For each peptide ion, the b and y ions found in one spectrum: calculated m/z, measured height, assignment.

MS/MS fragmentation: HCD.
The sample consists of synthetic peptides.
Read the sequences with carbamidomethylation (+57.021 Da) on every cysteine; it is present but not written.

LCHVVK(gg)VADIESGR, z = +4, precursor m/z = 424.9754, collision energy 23
160.0899;4 y3++
175.1190;4 y1
224.6112;2 y4++
232.1404;12 y2
274.1220;3 b2
281.1532;5 y5++
305.1625;2 b5++
319.1725;100 y3
341.1919;2 b8+++
379.5342;11 b9+++
411.1809;6 b3
417.2289;4 b10+++
426.2314;5 b6++
448.2150;76 y4
475.7657;9 b7++
510.2493;9 b4
511.2842;8 b8++
528.6035;6 y13+++
544.7884;5 y9++
561.2991;9 y5
568.7977;59 b9++
594.3226;1 y10++
609.3177;12 b5
625.3397;20 b10++
676.3260;4 y6
689.8610;1 b11++
747.3632;2 y7
851.4556;3 b6
950.5240;1 b7
1136.5881;1 b9

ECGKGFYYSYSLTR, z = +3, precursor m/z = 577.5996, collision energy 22
175.1190;4 y1
238.6450;3 y4++
276.1666;13 y2
290.0805;5 b2
320.1767;17 y5++
363.6927;11 y6++
389.2507;23 y3
421.6787;6 b7++
445.2243;16 y7++
476.2827;100 y4
503.2104;10 b8++
526.7560;2 y8++
546.7264;10 b9++
628.2581;2 b10++
639.3461;71 y5
671.7740;1 b11++
679.2868;5 b6
721.3591;19 y12++
726.3781;93 y6
801.3745;3 y13++
842.3502;13 b7
889.4414;18 y7
1005.4135;6 b8
1052.5048;1 y8
1092.4456;5 b9

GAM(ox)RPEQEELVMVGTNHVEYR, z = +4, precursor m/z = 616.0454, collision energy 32
129.0659;15 b2
175.1190;12 y1
329.6525;7 b6++
338.1823;39 y2
352.1797;4 y5++
393.6818;15 b7++
409.2012;6 y6++
432.2024;11 b4
458.2031;24 b8++
459.7250;5 y7++
467.2249;22 y3
473.2467;4 y12+++
488.2358;63 y8++
522.7244;35 b9++
529.2551;14 b5
537.7700;86 y9++
566.2933;24 y4
579.2664;21 b10++
603.2902;100 y10++
652.8244;52 y11++
658.2977;26 b6
703.3522;20 y5
709.3665;18 y12++
773.8878;7 y13++
778.3719;5 y19+++
786.3563;20 b7
817.3951;20 y6
838.4091;7 y14++
915.3989;19 b8
918.4428;14 y7
975.4643;72 y8
1044.4415;34 b9
1074.5327;30 y9
1093.5366;6 y18++
1157.5255;18 b10
1205.5731;20 y10
1256.5940;4 b11
1304.6416;6 y11

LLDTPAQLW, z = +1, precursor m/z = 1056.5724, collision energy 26
205.0972;3 y1
227.1754;2 b2
318.1812;1 y2
342.2024;2 b3
443.2500;11 b4
446.2398;6 y3
540.3028;3 b5
611.3399;10 b6
614.3297;100 y5
715.3774;14 y6
739.3985;46 b7
830.4043;2 y7
852.4825;69 b8

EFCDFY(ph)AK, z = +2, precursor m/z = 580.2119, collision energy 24
147.1128;14 y1
218.1499;18 y2
277.1183;11 b2
437.1489;4 b3
442.1564;97 y6++
461.1796;50 y3
515.6906;11 y7++
608.2480;51 y4
723.2750;100 y5
883.3056;55 y6
1030.3740;2 y7

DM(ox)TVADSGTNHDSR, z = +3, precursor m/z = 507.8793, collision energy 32
175.1190;14 y1
262.1510;61 y2
263.0696;29 b2
364.1173;14 b3
377.1779;14 y3
437.1941;48 y8++
494.7076;21 y9++
514.2368;17 y4
530.2261;100 y10++
579.7603;31 y11++
628.2798;10 y5
630.2842;24 y12++
729.3275;9 y6
786.3489;20 y7
873.3809;19 y8
988.4079;14 y9
1059.4449;38 y10

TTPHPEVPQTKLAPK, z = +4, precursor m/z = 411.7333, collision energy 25
147.1128;4 y1
203.1026;19 b2
244.1656;10 y2
315.2027;3 y3
329.2183;1 y6++
403.2397;31 y11+++
428.2867;5 y4
437.2143;1 b4
441.7740;14 y8++
448.9260;28 y12+++
481.2769;61 y13+++
491.3082;9 y9++
514.9595;10 y14+++
555.8295;3 y10++
604.3559;100 y11++
657.4294;5 y6
672.8853;5 y12++
785.4880;2 y7
882.5407;19 y8
981.6091;3 y9

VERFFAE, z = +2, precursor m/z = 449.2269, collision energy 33
148.0604;100 y1
219.0975;32 y2
229.1183;7 b2
266.6476;3 b4++
385.2194;27 b3
532.2878;34 b4
669.3355;31 y5
679.3562;68 b5
750.3933;45 b6
798.3781;45 y6

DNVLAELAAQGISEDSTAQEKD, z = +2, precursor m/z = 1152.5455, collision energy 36
230.0771;100 b2
262.1397;19 y2
329.1456;90 b3
391.1823;10 y3
442.2296;28 b4
513.2667;24 b5
519.2409;11 y4
590.2780;17 y5
642.3093;29 b6
691.3257;10 y6
755.3934;10 b7
778.3577;17 y7
826.4305;8 b8
893.3847;9 y8
897.4677;4 b9
1022.4272;4 y9
1082.5476;2 b11
1109.4594;20 y10
1222.5433;4 y11
1279.5648;11 y12
1478.6605;4 y14

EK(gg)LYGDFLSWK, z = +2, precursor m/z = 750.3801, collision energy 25
147.1128;11 y1
333.1921;14 y2
372.1878;35 b2
420.2242;26 y3
485.2718;27 b3
508.2478;3 y8++
533.3082;10 y4
648.3351;9 b4
680.3766;18 y5
685.8588;11 y10++
795.4036;9 y6
820.3835;6 b6
852.4250;72 y7
967.4520;3 b7
1015.4883;100 y8
1080.5360;5 b8
1128.5724;94 y9
1167.5681;3 b9
1353.6473;3 b10

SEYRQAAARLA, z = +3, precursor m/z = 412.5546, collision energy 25
217.0819;12 b2
332.6561;1 b5++
368.1747;3 b6++
403.6932;3 b7++
428.7592;10 y8++
430.2773;11 y4
501.3144;14 y5
510.2909;100 y9++
572.3515;6 y6
574.8122;17 y10++
664.3049;3 b5
700.4100;2 y7
735.3420;2 b6